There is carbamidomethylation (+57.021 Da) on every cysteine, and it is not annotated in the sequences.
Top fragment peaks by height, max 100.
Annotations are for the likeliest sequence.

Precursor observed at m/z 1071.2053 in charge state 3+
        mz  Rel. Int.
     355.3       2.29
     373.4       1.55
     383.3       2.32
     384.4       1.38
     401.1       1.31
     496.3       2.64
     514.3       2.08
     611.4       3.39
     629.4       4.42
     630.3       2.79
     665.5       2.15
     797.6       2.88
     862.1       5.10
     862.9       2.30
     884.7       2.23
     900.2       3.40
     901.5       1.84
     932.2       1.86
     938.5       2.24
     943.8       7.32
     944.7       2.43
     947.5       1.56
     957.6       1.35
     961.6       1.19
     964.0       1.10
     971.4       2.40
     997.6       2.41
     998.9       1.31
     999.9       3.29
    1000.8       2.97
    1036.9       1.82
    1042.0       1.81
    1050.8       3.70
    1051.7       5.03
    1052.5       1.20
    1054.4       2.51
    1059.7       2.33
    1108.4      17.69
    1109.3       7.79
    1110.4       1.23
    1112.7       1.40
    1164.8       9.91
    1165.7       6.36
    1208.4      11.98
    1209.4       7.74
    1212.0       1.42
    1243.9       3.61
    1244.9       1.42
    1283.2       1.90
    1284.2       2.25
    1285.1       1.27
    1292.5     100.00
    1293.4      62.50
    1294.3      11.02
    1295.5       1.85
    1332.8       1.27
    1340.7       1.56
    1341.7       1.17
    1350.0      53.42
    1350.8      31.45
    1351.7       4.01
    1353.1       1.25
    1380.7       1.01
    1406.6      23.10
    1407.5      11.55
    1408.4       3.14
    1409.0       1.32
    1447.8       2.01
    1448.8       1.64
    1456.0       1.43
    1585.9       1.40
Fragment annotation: 1292.5 -> y_25++; 1350.0 -> y_26++; 1406.6 -> y_27++; 1108.4 -> y_21++; 1208.4 -> y_23++; 1164.8 -> y_22++; 943.8 -> y_18++; 629.4 -> b_6; 1243.9 -> y_24++; 611.4 -> b_6-H2O; 999.9 -> y_19++; 496.3 -> b_5-H2O; 997.6 -> b_10; 665.5 -> y_6; 514.3 -> b_5
First choice: EGDVLDPASLDTLSTTDFAAVEEVAPAKPPR
Probability: 90%
Modifications: none | Theoretical neutral mass: 3210.5932 Da | Error: +0.3 ppm | Matched intensity: 51% | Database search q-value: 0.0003 | Organism: Mus musculus | Order taken from the database: E1-V4, D11-T12, S14-A25, P26-R31

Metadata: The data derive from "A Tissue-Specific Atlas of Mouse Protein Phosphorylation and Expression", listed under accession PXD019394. Species of origin: Mus musculus. Recorded for this sample: run type: fraction series; material: brain; extract: whole proteome, in-gel tryptic digest; fraction: 4. The digestion used trypsin. For these measurements the instrument was LTQ Orbitrap and fragmentation was done by CID. Expect fragment mass errors of up to 0.5 m/z.